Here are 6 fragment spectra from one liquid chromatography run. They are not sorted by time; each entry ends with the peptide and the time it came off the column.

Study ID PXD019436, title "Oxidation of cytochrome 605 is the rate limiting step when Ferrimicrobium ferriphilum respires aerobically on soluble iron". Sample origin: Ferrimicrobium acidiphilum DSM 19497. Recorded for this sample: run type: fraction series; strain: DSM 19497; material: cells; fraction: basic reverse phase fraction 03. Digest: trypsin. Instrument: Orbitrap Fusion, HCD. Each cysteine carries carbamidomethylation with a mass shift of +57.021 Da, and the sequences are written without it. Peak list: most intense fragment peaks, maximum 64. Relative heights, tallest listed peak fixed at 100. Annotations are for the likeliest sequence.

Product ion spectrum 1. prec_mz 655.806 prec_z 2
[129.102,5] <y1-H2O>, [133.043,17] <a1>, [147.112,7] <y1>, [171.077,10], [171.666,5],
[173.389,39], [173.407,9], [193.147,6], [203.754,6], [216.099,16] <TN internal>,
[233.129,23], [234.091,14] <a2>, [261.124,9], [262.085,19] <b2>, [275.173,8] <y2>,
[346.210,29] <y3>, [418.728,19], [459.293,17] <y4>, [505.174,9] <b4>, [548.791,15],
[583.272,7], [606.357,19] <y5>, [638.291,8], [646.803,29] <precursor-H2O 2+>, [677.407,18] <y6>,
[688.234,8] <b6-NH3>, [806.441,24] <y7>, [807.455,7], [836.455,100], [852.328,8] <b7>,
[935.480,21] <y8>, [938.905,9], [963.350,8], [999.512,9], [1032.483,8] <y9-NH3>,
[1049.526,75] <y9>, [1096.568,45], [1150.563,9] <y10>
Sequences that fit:
1. CTNEEAFLAQK, 99%
Eluted at 27.5 min

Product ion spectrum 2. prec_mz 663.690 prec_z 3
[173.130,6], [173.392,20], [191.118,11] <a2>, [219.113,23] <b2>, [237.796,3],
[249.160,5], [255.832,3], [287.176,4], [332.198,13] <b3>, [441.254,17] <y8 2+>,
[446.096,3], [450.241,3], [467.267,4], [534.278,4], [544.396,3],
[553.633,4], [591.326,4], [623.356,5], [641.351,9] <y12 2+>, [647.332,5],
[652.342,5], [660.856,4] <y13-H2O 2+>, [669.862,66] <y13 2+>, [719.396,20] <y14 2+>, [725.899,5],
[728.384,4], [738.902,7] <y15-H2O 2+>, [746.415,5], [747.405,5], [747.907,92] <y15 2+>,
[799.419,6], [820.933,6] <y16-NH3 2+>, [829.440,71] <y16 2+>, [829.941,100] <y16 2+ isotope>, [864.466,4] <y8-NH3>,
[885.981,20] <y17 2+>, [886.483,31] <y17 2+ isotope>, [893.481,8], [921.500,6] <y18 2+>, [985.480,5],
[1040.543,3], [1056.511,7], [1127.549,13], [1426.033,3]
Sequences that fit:
1. FALYGVGTLADTPRPGTPR, 99%
Eluted at 36.4 min

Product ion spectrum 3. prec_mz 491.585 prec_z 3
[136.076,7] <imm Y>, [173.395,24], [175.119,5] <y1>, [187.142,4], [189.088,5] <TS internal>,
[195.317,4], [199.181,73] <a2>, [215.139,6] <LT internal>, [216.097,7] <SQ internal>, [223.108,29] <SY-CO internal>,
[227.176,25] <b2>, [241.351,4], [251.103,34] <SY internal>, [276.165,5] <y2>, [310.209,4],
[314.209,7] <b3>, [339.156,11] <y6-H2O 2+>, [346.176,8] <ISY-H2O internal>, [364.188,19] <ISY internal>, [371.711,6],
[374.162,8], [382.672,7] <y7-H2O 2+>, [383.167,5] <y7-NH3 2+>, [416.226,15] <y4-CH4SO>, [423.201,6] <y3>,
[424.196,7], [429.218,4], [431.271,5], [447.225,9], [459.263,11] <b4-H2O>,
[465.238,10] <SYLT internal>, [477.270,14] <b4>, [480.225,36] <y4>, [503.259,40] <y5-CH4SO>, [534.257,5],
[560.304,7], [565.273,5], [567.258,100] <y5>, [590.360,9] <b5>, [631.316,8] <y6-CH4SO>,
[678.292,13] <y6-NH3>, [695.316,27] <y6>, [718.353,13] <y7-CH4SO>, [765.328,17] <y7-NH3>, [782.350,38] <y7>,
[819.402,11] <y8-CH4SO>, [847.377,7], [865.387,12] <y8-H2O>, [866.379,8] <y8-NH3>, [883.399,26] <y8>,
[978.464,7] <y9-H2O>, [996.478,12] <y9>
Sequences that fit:
1. LISYLTSQSGM[+15.9949]TR, 99%
Eluted at 29.9 min

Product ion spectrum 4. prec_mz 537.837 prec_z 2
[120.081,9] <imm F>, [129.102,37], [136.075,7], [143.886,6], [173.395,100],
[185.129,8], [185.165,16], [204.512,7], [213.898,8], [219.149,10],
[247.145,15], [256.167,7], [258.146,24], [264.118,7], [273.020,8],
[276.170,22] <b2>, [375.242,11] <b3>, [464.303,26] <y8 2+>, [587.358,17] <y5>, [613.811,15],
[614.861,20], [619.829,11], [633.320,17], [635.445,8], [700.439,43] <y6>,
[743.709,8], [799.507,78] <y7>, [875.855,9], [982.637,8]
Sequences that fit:
1. FKVLELVAR, 99%
Eluted at 35.5 min

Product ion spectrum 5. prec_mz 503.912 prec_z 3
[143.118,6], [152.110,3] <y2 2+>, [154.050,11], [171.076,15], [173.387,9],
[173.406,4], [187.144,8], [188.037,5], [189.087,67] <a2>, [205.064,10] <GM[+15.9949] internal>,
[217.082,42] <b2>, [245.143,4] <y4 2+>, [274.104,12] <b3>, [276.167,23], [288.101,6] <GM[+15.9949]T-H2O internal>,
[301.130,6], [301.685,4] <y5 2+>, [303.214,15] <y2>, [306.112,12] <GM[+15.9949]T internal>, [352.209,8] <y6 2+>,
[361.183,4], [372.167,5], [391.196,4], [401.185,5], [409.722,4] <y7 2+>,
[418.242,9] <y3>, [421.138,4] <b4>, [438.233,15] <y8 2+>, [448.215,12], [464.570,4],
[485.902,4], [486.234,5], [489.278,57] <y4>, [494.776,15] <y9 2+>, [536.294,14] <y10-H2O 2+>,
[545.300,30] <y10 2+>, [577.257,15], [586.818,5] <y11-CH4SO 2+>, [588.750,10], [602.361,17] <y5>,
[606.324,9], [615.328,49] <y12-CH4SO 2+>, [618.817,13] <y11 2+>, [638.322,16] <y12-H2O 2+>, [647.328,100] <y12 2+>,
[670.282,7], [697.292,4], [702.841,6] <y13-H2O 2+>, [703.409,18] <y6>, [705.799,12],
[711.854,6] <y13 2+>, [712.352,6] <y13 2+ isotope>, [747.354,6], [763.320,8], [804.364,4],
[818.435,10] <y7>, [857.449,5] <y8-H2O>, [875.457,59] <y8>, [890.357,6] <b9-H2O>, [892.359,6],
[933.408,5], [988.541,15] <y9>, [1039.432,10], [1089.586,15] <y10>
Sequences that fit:
1. SEGM[+15.9949]TLGDTIADRK, 99%
Another precursor seems to contribute: VAYHFEGEEGDTR (3+, m/z 503.89): y2 276.17, y3 391.20, y4 448.22, y5 577.26, y7 763.32, b7 804.36, y8 892.36, b8 933.41, y9 1039.43
Eluted at 24.3 min

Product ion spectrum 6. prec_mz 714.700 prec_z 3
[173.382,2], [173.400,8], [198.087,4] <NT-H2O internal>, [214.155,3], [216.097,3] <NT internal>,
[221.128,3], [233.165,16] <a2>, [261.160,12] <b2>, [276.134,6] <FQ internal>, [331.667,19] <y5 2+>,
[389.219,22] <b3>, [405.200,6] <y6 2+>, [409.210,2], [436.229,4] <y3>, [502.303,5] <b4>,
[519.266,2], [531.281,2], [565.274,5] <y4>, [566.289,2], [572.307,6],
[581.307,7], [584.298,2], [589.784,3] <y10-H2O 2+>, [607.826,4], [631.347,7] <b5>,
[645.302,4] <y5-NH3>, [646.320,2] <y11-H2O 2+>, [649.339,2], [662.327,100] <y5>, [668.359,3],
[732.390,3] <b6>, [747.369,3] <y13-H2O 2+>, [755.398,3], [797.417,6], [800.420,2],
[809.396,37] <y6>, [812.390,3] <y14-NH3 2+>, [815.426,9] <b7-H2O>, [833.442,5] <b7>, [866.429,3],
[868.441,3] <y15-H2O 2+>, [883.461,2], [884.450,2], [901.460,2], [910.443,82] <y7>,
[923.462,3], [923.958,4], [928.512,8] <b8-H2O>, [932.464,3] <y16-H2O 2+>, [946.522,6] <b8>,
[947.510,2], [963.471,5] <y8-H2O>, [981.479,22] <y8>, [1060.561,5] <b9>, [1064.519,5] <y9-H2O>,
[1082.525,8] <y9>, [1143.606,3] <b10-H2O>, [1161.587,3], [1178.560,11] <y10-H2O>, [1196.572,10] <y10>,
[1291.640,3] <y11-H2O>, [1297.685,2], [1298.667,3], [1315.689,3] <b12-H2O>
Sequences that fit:
1. IFQIETTLNTATFPENFR, 99%
Eluted at 43.4 min